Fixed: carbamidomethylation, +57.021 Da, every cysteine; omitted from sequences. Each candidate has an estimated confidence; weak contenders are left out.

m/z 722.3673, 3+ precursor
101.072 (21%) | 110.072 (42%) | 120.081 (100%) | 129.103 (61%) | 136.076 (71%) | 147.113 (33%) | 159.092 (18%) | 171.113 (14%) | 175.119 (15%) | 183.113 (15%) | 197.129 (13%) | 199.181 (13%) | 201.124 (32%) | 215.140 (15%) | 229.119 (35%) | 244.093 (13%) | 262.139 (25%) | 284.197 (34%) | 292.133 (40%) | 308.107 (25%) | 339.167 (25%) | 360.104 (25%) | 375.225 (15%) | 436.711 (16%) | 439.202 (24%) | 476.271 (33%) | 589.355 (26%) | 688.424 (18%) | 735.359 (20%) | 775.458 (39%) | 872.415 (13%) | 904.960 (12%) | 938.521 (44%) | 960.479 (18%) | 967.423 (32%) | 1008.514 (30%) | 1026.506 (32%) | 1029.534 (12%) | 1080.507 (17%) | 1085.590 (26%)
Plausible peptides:
- IDQSNSHANIFYSVLTIDK - secure, 99%
Modifications: none
Elemental formula: C96H149N25O32
Precursor mass error: +0.0 ppm
Explained intensity: 72%
Source protein: Vascular endothelial growth factor receptor 1 (FLT1, P17948)
Residues: 282-300
Species: Homo sapiens
Neutral mass: 2164.080 Da
Residues whose order the peaks leave open: S4-N9
Fragment annotation: imm. F (120.081), imm. Y (136.076), y1-H2O (129.103), y8 (938.521), imm. H (110.072), y7 (775.458), b2 (229.119), y4 (476.271), y1 (147.113), a2 (201.124), y18(2+) (1026.506), b9 (967.423), y9 (1085.590), y5 (589.355), y2 (262.139), b3-H2O (339.167), imm. Q (101.072), y6 (688.424), y17-NH3(2+) (960.479), b10 (1080.507), internal LT (215.140), y3 (375.225), internal LT-H2O (197.129), internal DQ (244.093), y16(2+) (904.960)

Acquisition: The sample material stems from Homo sapiens. Recorded for this sample: material: bladder tissue; method: LC-MS/MS, Q Exactive HF. The peptides come from proteins digested with trypsin. Fragmentation = HCD.